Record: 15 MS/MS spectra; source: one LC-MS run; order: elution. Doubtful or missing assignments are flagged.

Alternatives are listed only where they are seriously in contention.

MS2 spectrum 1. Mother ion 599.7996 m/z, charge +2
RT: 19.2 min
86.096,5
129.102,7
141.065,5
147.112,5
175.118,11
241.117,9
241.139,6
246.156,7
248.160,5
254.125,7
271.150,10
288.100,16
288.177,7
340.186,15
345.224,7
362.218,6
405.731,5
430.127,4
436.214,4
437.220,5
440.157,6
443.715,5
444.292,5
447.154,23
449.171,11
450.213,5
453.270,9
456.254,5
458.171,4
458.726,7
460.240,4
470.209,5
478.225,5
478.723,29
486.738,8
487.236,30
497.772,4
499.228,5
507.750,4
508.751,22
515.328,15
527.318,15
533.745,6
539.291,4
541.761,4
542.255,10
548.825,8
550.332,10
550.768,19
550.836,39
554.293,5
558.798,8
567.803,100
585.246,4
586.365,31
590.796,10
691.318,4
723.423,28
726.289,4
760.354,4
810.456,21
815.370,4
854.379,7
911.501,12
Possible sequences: none found
Neutral mass: 1197.585 Da

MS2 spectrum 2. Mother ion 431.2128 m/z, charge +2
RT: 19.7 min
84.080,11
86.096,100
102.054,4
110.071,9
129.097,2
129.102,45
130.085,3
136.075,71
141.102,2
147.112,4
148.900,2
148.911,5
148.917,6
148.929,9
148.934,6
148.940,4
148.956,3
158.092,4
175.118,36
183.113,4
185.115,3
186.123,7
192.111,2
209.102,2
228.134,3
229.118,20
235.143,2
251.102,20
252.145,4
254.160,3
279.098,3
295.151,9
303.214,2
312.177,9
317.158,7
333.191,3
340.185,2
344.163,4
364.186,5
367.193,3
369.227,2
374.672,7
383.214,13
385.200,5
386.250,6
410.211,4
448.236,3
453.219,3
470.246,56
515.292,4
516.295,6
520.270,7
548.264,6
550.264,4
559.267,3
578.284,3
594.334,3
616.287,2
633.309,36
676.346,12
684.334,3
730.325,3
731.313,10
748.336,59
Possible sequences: unidentified
Neutral mass: 860.411 Da

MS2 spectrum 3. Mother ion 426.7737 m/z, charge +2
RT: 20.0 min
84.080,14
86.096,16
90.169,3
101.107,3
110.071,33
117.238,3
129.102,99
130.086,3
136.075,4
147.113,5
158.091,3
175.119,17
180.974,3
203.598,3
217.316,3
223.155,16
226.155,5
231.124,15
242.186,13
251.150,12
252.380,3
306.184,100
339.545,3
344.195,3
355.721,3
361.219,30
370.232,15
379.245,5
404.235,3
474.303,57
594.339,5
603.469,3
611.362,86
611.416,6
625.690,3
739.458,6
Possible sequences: unidentified
Neutral mass: 851.533 Da

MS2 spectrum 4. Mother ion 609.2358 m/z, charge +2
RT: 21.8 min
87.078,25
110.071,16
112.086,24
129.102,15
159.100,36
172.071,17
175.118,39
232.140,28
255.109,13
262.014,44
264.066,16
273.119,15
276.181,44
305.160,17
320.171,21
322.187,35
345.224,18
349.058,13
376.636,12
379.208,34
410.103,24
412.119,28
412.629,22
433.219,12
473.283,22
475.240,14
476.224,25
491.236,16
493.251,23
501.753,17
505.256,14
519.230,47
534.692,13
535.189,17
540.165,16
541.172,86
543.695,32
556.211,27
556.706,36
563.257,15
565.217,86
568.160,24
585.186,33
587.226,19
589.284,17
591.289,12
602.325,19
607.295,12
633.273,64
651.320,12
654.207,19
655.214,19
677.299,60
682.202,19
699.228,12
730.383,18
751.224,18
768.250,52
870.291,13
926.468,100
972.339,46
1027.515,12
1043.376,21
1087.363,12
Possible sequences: unassigned
Neutral mass: 1216.457 Da

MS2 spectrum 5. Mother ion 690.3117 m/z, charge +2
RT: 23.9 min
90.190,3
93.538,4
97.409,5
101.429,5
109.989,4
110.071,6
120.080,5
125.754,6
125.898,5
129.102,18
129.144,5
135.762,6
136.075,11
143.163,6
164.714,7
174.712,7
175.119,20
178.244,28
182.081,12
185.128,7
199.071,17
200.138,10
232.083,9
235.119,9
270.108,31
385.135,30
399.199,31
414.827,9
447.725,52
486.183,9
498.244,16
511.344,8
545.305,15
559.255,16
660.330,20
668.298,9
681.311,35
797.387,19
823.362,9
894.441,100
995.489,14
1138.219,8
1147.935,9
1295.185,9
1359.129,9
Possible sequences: no reliable match
Neutral mass: 1378.609 Da

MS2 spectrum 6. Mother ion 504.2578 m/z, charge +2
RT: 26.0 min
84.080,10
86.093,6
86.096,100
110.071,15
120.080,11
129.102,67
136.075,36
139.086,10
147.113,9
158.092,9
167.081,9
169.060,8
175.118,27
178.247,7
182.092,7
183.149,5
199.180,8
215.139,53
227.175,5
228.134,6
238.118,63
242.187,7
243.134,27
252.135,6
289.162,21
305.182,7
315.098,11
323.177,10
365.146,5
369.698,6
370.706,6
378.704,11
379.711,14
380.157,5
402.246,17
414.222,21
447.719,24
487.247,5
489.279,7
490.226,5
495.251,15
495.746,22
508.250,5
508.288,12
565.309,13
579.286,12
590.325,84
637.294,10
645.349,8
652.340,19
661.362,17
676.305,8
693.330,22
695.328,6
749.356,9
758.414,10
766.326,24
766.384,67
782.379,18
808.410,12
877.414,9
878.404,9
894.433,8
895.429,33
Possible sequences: no peptide assigned
Neutral mass: 1006.501 Da
Several fragments fit a peptide of similar m/z: IENSYIGGR (2+, m/z 504.76): 175.118: y1; 243.134: b2; 289.162: y3; 402.246: y4; 565.309: y5; 652.340: y6; 766.384: y7; 895.429: y8

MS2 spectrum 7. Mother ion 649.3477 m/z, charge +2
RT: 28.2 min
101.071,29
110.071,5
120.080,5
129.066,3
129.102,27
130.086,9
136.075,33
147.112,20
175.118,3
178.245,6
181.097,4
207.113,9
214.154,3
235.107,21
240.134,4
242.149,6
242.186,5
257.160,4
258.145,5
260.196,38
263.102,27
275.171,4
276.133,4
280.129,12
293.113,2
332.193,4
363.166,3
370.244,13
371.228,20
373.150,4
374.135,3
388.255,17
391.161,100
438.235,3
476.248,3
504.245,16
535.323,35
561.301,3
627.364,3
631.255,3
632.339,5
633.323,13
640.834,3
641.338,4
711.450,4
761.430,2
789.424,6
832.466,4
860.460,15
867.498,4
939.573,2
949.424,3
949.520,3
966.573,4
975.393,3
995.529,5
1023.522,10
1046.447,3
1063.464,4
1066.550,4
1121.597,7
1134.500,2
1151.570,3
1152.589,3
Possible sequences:
- ERLYNLAYQK | 0.35
- ERLYNIAYQK | 0.35
Neutral mass: 1296.681 Da
Peak labels (first sequence): 147.112: y1; 275.171: y2; 438.235: y3; 789.424: b6; 860.460: b7; 1023.522: b8; 129.102: y1-H2O; 130.086: y1-NH3; 257.160: y2-H2O; 258.145: y2-NH3; 761.430: a6; 832.466: a7; 995.529: a8; 640.834: precursor-NH3++; 101.071: imm Q; 136.075: imm Y; 641.338: precursor-NH3++ 13C

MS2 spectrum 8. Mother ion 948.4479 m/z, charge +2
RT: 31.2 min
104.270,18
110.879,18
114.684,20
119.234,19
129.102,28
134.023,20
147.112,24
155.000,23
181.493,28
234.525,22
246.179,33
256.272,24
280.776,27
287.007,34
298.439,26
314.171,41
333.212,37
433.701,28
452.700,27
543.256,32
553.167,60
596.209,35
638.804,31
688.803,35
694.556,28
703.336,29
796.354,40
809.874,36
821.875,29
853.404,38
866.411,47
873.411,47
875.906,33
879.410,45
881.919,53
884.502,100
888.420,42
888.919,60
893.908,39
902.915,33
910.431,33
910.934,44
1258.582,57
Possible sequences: no confident match
Neutral mass: 1894.881 Da

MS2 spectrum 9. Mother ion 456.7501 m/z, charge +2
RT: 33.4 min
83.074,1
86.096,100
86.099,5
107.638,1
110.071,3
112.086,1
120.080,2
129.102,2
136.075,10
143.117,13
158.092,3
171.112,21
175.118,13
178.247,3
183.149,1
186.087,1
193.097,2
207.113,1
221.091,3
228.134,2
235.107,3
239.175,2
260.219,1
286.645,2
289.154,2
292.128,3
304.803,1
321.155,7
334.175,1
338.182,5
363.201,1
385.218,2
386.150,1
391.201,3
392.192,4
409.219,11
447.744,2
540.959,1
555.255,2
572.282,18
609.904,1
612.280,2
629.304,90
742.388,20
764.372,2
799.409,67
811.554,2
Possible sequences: no peptide assigned
Neutral mass: 911.486 Da

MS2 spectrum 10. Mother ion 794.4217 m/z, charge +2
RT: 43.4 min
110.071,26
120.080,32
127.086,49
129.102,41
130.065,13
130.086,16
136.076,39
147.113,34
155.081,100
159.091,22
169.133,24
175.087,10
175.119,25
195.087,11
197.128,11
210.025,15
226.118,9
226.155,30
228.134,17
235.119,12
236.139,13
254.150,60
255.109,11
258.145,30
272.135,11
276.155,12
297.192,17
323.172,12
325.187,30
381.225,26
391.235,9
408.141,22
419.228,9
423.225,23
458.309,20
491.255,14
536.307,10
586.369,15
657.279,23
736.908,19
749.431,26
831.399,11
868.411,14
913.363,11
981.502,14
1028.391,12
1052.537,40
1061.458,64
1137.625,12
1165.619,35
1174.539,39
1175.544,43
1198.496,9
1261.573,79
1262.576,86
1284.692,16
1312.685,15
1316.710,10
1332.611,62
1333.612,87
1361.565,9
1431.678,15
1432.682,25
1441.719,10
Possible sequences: no confident match
Neutral mass: 1586.829 Da

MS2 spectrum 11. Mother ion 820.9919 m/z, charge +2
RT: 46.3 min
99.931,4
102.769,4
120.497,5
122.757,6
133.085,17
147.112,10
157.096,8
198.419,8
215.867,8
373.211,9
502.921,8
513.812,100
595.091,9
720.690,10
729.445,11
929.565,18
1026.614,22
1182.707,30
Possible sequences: not identified
Neutral mass: 1639.969 Da

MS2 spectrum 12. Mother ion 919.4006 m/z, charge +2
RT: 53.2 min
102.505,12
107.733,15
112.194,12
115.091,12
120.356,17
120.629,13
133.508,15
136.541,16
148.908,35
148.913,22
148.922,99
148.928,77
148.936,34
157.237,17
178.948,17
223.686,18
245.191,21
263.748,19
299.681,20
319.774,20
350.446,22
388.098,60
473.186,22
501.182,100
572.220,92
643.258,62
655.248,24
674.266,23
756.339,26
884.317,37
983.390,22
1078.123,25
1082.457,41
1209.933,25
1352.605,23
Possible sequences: unassigned
Neutral mass: 1836.787 Da

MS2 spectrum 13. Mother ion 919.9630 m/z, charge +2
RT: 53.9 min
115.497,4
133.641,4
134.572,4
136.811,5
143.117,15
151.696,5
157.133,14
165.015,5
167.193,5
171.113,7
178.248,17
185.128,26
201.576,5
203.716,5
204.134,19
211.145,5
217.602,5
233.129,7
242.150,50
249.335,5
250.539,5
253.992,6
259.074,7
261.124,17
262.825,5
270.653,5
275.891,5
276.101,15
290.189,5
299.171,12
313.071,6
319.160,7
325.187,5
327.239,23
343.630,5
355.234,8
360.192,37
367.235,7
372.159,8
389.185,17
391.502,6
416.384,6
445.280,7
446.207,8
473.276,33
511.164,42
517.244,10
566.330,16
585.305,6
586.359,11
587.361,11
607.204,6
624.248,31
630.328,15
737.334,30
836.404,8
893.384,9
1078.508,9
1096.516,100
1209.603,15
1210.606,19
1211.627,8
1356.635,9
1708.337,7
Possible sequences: not identified
Neutral mass: 1837.911 Da

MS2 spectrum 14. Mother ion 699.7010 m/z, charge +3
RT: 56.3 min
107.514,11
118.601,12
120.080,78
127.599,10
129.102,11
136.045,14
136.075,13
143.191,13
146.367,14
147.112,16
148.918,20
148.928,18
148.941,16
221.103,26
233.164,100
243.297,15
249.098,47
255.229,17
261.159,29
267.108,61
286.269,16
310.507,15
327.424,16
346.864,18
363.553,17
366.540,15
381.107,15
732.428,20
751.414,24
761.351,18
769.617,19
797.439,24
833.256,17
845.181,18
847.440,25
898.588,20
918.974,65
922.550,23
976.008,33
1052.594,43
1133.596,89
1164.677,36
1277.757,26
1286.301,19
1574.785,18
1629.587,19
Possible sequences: unassigned
Neutral mass: 2096.081 Da

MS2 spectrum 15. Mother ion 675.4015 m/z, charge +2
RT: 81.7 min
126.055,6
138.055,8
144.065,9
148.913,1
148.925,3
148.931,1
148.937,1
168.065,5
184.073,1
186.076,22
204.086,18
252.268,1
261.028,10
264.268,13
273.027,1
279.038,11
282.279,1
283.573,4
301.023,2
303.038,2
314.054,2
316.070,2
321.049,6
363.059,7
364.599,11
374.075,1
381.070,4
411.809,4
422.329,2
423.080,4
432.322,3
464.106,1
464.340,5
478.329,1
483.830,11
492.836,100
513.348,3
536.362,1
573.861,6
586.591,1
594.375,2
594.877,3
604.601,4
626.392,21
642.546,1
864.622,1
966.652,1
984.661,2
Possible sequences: none found
Neutral mass: 1348.788 Da

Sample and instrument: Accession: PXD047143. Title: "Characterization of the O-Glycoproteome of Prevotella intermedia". Species sampled: Prevotella intermedia ATCC 25611 = DSM 20706. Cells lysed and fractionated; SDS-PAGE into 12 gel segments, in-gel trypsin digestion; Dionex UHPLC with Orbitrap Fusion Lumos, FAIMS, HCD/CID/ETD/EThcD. Sample conditions: strain: ATCC 25611. The sample was digested using trypsin. Spectra were acquired on Orbitrap Fusion Lumos.